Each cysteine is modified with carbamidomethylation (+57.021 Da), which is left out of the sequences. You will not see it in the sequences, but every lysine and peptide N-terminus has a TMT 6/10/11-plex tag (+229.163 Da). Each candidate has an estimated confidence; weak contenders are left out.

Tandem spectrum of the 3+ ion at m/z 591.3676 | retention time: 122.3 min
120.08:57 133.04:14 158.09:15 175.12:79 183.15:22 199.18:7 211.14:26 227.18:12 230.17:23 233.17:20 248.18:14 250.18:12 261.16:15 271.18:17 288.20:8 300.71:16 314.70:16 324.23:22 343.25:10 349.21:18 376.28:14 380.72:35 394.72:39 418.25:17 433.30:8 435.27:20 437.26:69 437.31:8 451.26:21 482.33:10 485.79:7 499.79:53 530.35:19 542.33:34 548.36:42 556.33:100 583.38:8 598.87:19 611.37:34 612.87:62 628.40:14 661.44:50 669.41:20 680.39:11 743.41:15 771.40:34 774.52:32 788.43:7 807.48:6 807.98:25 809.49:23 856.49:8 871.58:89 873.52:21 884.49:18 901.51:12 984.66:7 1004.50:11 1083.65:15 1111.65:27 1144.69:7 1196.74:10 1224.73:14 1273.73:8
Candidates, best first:
  LRECLPLIIFLR: 0.99
Modifications: only the fixed ones; Elemental formula: C80[13C]4H143N20[15N]O18S; Monoisotopic mass: 1771.0745 Da; Error: +3.6 ppm; Intensity explained: 76%; Cleavages seen: 11 of 11; Measured neutral mass: 1771.081 Da
Peak assignments:
  120.08 imm F
  133.04 imm C(cam)
  158.09 y1-17
  175.12 y1
  183.15 int(LP-28)
  199.18 int(LI-28)
  211.14 int(LP)
  227.18 int(LI)
  230.17 whole tag
  233.17 int(IF-28)
  250.18 b2^2
  261.16 int(IF)
  271.18 y2-17
  288.20 y2
  314.70 b3^2
  324.23 int(LPL)
  343.25 b1
  394.72 b4^2
  418.25 y3-17
  435.27 y3
  437.31 int(LPLI)
  451.26 b5^2
  482.33 b2-17
  499.79 b6^2
  548.36 y4
  556.33 b7^2
  611.37 b3-17
  612.87 b8^2
  628.40 b3
  661.44 y5
  669.41 b9^2
  771.40 b4-17
  774.52 y6
  788.43 b4
  871.58 y7
  873.52 a5
  884.49 b5-17
  901.51 b5
  984.66 y8
  1083.65 a7
  1111.65 b7
  1144.69 y9
  1196.74 a8
  1224.73 b8
  1273.73 y10

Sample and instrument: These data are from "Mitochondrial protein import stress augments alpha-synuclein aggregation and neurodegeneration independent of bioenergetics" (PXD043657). The sample derives from Mus musculus. Recorded for this sample: material: spinal cord, Triton X-100 insoluble fraction; extract: 0.5% Triton X-100 insoluble fraction. The peptides result from digestion with trypsin. Instrument | Orbitrap Fusion Lumos.